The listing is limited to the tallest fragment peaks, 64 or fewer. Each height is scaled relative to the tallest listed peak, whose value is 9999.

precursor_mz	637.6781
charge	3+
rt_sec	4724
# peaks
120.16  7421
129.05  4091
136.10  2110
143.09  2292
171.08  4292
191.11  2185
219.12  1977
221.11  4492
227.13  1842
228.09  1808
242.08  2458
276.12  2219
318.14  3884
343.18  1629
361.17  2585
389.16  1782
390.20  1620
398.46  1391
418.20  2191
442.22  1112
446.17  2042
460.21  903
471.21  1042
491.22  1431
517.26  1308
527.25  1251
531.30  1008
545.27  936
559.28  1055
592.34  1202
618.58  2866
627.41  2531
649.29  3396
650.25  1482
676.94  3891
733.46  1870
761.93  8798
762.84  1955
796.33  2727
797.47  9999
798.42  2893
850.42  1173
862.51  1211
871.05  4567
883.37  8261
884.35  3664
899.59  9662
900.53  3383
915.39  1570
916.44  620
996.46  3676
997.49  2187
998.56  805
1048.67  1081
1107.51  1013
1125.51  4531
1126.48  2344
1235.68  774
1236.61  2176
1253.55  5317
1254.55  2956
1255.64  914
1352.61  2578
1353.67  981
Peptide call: no confident match
Measured neutral mass: 1910.012 Da

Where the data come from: Protein digestion was performed with trypsin. Acquired on Orbitrap Fusion with HCD. Fragments were measured at unit resolution, so match them within 0.5 m/z.